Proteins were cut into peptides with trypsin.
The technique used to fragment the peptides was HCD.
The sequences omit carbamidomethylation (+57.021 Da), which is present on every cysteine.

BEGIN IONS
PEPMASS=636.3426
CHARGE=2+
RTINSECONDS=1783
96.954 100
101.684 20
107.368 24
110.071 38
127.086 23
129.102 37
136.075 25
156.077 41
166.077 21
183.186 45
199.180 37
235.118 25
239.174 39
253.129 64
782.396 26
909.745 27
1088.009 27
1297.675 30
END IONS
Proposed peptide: KAGQTISSVFPH
ID confidence: 0.60
Interpreted peaks: 110.071 = immonium H, 156.077 = y1, 235.118 = y2-H2O, 253.129 = y2